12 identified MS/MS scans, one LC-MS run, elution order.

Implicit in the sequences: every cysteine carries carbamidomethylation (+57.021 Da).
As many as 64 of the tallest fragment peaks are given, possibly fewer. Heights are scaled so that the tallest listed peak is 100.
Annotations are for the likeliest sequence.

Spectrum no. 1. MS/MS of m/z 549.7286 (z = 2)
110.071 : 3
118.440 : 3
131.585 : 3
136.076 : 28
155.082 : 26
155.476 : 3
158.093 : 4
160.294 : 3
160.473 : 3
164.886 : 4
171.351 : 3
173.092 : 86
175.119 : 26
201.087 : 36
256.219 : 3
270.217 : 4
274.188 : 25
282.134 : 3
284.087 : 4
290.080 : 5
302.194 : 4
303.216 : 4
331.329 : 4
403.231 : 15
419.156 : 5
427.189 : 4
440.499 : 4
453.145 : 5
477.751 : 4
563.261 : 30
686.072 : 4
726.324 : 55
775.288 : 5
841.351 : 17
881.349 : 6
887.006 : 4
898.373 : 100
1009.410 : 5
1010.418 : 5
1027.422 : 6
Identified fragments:
y1 +R 175.119
y2 +V 274.188
y3 +E 403.231
y4 +C 563.261
y4++ 282.134
y5 +Y 726.324
y6 +D 841.351
y7 +G 898.373
y8 +E 1027.422
b2 +AE 201.087
y1-NH3 158.093
y7-NH3 881.349
y8-H2O 1009.410
a2 173.092
int CE 290.080
int YCE 453.145
Imm-Y 136.076
y8-H2O M+1 1010.418
First choice: AEGDYCEVR (confident)
Molecular formula: C44H67N13O18S

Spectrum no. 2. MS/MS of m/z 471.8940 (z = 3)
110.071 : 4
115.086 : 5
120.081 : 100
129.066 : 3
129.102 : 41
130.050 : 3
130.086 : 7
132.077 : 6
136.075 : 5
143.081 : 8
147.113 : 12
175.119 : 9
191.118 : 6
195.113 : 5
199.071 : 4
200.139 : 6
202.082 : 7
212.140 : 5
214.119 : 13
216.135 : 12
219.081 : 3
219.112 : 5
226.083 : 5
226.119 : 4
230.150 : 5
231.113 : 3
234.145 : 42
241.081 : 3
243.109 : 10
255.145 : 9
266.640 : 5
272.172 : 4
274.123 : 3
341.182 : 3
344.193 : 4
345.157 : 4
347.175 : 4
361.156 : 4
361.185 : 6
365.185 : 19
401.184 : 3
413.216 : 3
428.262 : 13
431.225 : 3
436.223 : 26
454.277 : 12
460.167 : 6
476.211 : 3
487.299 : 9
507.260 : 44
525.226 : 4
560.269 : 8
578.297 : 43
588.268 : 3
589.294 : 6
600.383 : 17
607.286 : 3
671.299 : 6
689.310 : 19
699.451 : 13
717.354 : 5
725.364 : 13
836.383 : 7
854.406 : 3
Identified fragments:
y1 +K 147.113
y2 +S 234.145
y3 +M 365.185
y4 +A 436.223
y5 +A 507.260
y6 +A 578.297
y7 +F 725.364
y8 +E 854.406
b2 +TK 230.150
b3 +N 344.193
b4 +S 431.225
b5 +E 560.269
b6 +E 689.310
b6++ 345.157
b7 +F 836.383
y1-H2O 129.102
y1-NH3 130.086
y2-H2O 216.135
y3-H2O 347.175
b2-H2O 212.140
b4-H2O 413.216
b6-H2O 671.299
int AA-CO 115.086
int AA 143.081
int FA-CO 191.118
int NS 202.082
int AAA 214.119
int MS 219.081
int FA 219.112
int AAM 274.123
int AAMS 361.156
int FAAA 361.185
int NSEE 460.167
Imm-F 120.081
First choice: TKNSEEFAAAMSK (confident)
Molecular formula: C59H96N16O22S

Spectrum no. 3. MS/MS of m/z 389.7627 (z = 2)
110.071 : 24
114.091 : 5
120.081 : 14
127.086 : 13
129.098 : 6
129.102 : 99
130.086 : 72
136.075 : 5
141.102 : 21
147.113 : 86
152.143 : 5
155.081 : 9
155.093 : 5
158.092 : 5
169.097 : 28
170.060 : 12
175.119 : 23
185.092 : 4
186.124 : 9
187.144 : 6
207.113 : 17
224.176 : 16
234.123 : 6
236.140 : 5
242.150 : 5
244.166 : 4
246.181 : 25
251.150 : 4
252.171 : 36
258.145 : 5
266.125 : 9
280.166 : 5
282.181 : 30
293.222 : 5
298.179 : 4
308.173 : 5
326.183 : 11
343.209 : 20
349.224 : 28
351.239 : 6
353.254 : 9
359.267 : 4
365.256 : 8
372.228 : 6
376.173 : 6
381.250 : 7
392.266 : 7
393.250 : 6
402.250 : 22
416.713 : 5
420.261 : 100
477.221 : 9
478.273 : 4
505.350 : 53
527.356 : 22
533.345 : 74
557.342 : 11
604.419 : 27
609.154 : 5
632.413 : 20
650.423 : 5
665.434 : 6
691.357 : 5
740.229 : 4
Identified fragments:
y1 +K 147.113
y2 +V 246.181
y3 +L 359.267
y6 +PPP 650.423
b4 420.261
b5 +L 533.345
b6 +V 632.413
y1-H2O 129.102
y1-NH3 130.086
b4-H2O 402.250
a4 392.266
a5 505.350
a6 604.419
precursor-NH3++ 381.250
First choice: KPPPLVK (fairly confident)
Molecular formula: C38H67N9O8

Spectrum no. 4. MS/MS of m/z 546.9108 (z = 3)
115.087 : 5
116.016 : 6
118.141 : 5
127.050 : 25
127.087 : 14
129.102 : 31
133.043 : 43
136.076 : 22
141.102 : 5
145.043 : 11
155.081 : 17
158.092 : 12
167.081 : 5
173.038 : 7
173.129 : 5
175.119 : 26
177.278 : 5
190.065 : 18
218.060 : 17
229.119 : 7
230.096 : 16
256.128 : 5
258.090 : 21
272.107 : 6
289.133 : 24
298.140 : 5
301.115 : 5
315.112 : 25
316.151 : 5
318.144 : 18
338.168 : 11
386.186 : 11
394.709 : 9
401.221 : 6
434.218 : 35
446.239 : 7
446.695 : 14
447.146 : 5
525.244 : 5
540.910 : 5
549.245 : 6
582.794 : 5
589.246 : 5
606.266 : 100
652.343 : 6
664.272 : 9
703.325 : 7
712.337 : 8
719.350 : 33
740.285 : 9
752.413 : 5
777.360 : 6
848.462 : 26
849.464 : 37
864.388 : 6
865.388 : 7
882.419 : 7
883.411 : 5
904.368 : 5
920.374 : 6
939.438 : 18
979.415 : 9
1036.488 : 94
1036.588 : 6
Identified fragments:
y1 +R 175.119
y3 +QM 434.218
y4 +D 549.245
y5 +G 606.266
y6 +I 719.350
y7 +Y 882.419
y8 +G 939.438
y9 +P 1036.488
y10++ +K 582.794
b2 +CG 218.060
b3 +P 315.112
b8 920.374
y1-NH3 158.092
y2-NH3 289.133
y7-NH3 865.388
b7-NH3 740.285
a1 133.043
a2 190.065
precursor-H2O+++ 540.910
int GP-CO 127.087
int GP 155.081
int PC-CO 230.096
int PC 258.090
int GDQ 301.115
int PGY 318.144
int PCK 386.186
int KPGY 446.239
int PCKPGY 703.325
Imm-Y 136.076
First choice: CGPCKPGYIGDQMR (confident)
Molecular formula: C67H107N21O21S3

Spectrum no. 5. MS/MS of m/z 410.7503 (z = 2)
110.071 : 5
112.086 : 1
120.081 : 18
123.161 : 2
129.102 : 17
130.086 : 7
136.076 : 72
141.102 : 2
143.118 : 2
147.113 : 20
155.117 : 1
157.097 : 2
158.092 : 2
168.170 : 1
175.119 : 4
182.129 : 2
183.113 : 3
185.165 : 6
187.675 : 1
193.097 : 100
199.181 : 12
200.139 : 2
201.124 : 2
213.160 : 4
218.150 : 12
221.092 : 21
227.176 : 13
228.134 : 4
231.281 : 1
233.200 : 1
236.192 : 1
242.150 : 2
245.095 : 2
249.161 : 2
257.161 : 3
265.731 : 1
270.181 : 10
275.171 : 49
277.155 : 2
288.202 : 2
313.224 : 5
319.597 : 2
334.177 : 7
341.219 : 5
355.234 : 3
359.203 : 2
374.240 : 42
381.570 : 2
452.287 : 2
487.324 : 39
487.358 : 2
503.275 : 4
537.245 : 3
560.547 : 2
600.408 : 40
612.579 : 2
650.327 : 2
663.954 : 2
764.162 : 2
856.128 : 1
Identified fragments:
y1 +K 147.113
y2 +A 218.150
y3 +G 275.171
y4 +V 374.240
y5 +L 487.324
y6 +I 600.408
b2 +GY 221.092
b3 +I 334.177
y1-H2O 129.102
y1-NH3 130.086
y2-H2O 200.139
y2-NH3 201.124
y3-H2O 257.161
a2 193.097
int VG 157.097
int LV-CO 185.165
int IL-CO 199.181
int LV 213.160
int IL 227.176
int VGA 228.134
int YI-CO 249.161
int LVG 270.181
int YI 277.155
int LVGA 341.219
Imm-Y 136.076
First choice: GYILVGAK (confident)
Molecular formula: C39H65N9O10

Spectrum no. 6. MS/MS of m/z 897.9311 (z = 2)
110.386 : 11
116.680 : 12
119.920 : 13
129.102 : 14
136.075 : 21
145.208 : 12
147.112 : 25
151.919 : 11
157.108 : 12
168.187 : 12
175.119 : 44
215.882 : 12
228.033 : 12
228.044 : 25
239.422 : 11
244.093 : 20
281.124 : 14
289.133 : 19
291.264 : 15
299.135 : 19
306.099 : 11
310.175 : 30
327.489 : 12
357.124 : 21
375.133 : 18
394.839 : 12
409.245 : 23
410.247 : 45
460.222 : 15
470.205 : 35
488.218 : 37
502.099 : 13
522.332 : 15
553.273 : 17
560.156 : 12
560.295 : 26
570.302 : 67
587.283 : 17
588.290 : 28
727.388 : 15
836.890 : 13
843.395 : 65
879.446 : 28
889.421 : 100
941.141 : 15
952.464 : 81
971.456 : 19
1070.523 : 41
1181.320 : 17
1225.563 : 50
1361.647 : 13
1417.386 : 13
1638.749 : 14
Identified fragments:
y1 +R 175.119
y8 952.464
y11 +SAD 1225.563
y15 1638.749
b5 570.302
b8 +SAD 843.395
b9 +Q 971.456
b10 +V 1070.523
b12 +YQ 1361.647
y1-H2O 157.108
y2-NH3 289.133
b5-NH3 553.273
precursor-NH3++ 889.421
int QD 244.093
Imm-Y 136.075
First choice: RGLQDSADQVYQGAMR (fairly confident)
Molecular formula: C73H119N25O26S

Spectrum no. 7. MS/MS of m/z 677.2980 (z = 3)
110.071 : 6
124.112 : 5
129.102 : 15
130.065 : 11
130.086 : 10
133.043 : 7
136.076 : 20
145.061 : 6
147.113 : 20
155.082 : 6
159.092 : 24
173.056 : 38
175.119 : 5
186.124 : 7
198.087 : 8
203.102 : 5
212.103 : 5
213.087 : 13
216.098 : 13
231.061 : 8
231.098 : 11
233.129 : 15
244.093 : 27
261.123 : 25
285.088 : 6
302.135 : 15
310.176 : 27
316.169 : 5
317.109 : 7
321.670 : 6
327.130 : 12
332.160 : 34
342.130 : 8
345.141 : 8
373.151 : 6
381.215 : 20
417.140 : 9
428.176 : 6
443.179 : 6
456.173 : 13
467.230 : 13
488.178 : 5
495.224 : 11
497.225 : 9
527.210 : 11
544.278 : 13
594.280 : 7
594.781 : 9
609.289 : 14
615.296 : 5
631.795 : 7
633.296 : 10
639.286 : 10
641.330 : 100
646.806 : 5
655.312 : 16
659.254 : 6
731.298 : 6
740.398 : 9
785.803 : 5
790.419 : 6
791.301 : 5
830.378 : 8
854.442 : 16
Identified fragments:
y1 +K 147.113
y2 +Y 310.176
y3 +A 381.215
y4 +Y 544.278
y5 +P 641.330
y6 +V 740.398
y7 +N 854.442
b2 +DG 173.056
b3 +A 244.093
b4 +T 345.141
b7 +EAW 731.298
y1-H2O 129.102
y1-NH3 130.086
b4-H2O 327.130
b5-H2O 456.173
b6-H2O 527.210
a2 145.061
a3 216.098
int TE-CO 203.102
int TE-H2O 213.087
int DD 231.061
int TE 231.098
int PY-CO 233.129
int PY 261.123
int ATE 302.135
int PYA 332.160
int AWD 373.151
int WDD 417.140
int AWDD 488.178
int PYAY 495.224
Imm-Y 136.076
Imm-W 159.092
First choice: DGATEAWDDSQNVPYAYK (confident)
Molecular formula: C89H124N22O33

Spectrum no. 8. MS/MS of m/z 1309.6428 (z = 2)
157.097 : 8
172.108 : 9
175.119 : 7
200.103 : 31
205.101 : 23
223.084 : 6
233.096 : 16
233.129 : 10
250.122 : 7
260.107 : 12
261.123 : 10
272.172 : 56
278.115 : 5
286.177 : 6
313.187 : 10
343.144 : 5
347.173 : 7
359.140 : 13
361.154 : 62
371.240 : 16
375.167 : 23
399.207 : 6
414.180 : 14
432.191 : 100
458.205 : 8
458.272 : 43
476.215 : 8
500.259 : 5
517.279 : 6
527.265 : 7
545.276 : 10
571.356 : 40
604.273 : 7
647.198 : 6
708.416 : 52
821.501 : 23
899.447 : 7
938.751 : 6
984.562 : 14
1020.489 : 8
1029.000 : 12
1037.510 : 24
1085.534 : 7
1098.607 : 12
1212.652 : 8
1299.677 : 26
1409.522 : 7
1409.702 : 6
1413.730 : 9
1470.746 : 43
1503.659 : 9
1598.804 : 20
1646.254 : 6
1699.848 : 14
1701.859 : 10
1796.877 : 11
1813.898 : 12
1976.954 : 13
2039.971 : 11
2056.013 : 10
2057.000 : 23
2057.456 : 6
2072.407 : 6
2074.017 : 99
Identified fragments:
y1 +R 175.119
y2 +P 272.172
y3 +V 371.240
y4 +S 458.272
y5 +L 571.356
y6 +H 708.416
y7 +L 821.501
y8 +Y 984.562
y9 +N 1098.607
y10 +N 1212.652
y11 +S 1299.677
y12 +N 1413.730
y13 +G 1470.746
y14 +Q 1598.804
y15 +T 1699.848
y16 +N 1813.898
y17 +Y 1976.954
y18 +P 2074.017
y18++ 1037.510
b2 +TM 233.096
b3 +Q 361.154
b4 +A 432.191
b5 +L 545.276
b9 1020.489
y16-NH3 1796.877
y18-H2O 2056.013
y18-NH3 2057.000
y18-NH3++ 1029.000
y19-NH3++ 1085.534
b3-H2O 343.144
b4-H2O 414.180
b5-H2O 527.265
b14-NH3 1503.659
a2 205.101
a5 517.279
int QA-CO 172.108
int QA 200.103
int PY-CO 233.129
int MQ 260.107
int PY 261.123
int YN 278.115
int QAL 313.187
int PYN 375.167
int PYNT 476.215
int PYNTQ 604.273
First choice: TMQALPYNTQGNSNNYLHLSVPR (confident)
Molecular formula: C113H176N34O36S

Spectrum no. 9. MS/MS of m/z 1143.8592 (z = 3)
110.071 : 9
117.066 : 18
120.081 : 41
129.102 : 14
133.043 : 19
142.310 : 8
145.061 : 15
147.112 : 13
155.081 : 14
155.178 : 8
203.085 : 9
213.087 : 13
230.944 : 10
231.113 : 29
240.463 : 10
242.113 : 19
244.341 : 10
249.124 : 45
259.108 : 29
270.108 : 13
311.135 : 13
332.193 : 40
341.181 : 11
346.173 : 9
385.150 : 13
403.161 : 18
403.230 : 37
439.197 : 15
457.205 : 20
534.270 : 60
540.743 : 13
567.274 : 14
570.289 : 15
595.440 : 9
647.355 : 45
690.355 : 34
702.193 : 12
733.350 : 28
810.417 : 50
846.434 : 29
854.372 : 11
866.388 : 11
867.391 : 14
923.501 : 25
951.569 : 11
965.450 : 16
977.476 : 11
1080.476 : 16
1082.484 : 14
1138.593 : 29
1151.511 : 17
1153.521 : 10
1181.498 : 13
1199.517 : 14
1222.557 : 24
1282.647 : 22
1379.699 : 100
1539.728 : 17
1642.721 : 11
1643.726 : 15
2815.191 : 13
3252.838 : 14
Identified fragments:
y1 +K 147.112
y3 +GQ 332.193
y4 +A 403.230
y5 +M 534.270
y6 +I 647.355
y7 +Y 810.417
y8 +L 923.501
y10 +SQ 1138.593
y12 +GS 1282.647
y13 +P 1379.699
y13++ 690.355
y14 +C 1539.728
b11 1199.517
b16 1642.721
y1-H2O 129.102
b2-H2O 259.108
b4-H2O 403.161
b11-H2O 1181.498
a2 249.124
int GS-CO 117.066
int GS 145.061
int PG 155.081
int MA 203.085
int PD 213.087
int GSP 242.113
int PDG 270.108
int HSVD 439.197
int PGSSQ 457.205
int PGSSQL 570.289
Imm-H 110.071
Imm-F 120.081
Imm-C(cam) 133.043
b16 M+1 1643.726
First choice: EFGSPDGVCLHSVDAAFTCPGSSQLYIMAGQK (fairly confident)
Molecular formula: C148H225N39O49S3

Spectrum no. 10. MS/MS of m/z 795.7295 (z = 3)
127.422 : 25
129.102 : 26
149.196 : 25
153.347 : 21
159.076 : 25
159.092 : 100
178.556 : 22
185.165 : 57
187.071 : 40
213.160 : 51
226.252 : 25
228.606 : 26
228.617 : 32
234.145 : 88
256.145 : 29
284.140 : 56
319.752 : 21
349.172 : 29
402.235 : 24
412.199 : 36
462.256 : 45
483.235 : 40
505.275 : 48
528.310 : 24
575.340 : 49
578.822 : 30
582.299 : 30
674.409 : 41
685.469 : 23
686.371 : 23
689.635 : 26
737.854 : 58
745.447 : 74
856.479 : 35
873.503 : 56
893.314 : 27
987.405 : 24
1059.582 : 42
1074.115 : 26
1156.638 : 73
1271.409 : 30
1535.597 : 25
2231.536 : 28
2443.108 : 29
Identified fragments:
y2 +SK 234.145
y3 +D 349.172
y4 +L 462.256
y5 +L 575.340
y6 +V 674.409
y7 +A 745.447
y8 +Q 873.503
y9 +W 1059.582
y10 +P 1156.638
y10++ 578.822
b2 +IV 213.160
y1-H2O 129.102
y8-NH3 856.479
a2 185.165
int GE-CO 159.076
int GE 187.071
int PW-CO 256.145
int PW 284.140
int PWQ 412.199
int PWQA 483.235
int PWQAV 582.299
Imm-W 159.092
First choice: IVDGQEAGWGESPWQAVLLDSK (fairly confident)
Molecular formula: C107H161N27O35

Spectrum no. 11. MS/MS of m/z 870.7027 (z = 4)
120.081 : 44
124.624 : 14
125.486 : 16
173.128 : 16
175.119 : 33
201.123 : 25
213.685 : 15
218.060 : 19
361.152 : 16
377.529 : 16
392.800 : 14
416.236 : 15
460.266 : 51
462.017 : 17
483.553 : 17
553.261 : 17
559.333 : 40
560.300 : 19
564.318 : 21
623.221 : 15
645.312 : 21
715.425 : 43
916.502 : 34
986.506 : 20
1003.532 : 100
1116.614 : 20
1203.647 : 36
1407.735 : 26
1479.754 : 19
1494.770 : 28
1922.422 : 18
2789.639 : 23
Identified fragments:
y1 +R 175.119
y3 +WV 460.266
y4 +V 559.333
y6 +GV 715.425
y8 +SN 916.502
y9 +S 1003.532
y10 +L 1116.614
y11 +S 1203.647
y13 +GF 1407.735
y14 +S 1494.770
y9-NH3 986.506
b6-H2O 553.261
int SL-CO 173.128
int SL 201.123
int CTV 361.152
Imm-F 120.081
First choice: ESGPSLVKPSQTLSLTCTVSGFSLSSNGVVWVR (fairly confident)
Molecular formula: C152H247N41O50S

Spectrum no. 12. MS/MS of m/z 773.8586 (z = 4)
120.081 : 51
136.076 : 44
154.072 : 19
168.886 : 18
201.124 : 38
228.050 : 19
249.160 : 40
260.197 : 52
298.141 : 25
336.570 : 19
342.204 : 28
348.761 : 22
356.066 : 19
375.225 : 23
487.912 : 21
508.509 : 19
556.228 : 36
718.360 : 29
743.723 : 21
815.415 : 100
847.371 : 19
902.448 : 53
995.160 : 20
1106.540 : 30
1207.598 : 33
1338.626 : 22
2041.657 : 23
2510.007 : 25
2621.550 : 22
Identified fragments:
y2 +LK 260.197
y3 +D 375.225
y6 +DVE 718.360
y7 +P 815.415
y8 +S 902.448
y10 +GF 1106.540
y12 +MT 1338.626
a2 249.160
int SI 201.124
int ILD 342.204
int PDVED 556.228
Imm-F 120.081
Imm-Y 136.076
First choice: YLGDQDATMSILDISMMTGFSPDVEDLK (fairly confident)
Molecular formula: C133H210N30O48S3

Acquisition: Digestion protease: trypsin. Mass spectrometer: Q Exactive.